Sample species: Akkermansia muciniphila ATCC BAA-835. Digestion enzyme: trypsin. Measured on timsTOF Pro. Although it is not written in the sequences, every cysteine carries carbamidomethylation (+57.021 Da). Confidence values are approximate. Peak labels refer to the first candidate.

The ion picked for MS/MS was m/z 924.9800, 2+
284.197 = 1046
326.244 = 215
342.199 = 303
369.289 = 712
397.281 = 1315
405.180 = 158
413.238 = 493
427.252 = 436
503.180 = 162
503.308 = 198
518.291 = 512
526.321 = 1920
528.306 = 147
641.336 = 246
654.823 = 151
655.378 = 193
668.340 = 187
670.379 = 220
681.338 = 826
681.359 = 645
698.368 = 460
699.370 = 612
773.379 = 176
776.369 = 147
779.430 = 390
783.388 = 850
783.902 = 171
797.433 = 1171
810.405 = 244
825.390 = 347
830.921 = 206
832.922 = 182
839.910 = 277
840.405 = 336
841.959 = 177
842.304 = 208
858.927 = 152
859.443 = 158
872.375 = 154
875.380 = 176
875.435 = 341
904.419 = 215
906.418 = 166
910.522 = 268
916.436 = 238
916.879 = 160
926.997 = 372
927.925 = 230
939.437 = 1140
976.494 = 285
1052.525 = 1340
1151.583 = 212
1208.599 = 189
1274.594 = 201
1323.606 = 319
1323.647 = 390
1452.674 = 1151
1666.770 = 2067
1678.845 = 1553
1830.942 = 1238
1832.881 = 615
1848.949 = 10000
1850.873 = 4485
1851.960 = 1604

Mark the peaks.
[(518.291, "y4+"), (681.359, "y5+"), (810.405, "y6+"), (939.437, "y7+"), (1052.525, "y8+"), (1151.583, "y9+"), (1208.599, "y10+"), (1323.647, "y11+"), (1452.674, "y12+"), (783.388, "y13++"), (1678.845, "y14+"), (875.435, "y15++"), (284.197, "b3+"), (397.281, "b4+"), (526.321, "b5+"), (698.368, "b7+"), (797.433, "b8+"), (910.522, "b9+"), (830.921, "y14-H2O++"), (681.338, "b7-NH3+"), (779.430, "b8-H2O+"), (670.379, "a7+"), (1848.949, "prec+"), (342.199, "internal VLE"), (427.252, "internal ALLE")]

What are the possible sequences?
- VALLEN[Deamidated]GVLEEYTIER, 99%

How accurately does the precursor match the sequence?
We calculate m/z 924.9831, so the error is -3.4 ppm.

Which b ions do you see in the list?
b3, b4, b5, b7, b8 and b9.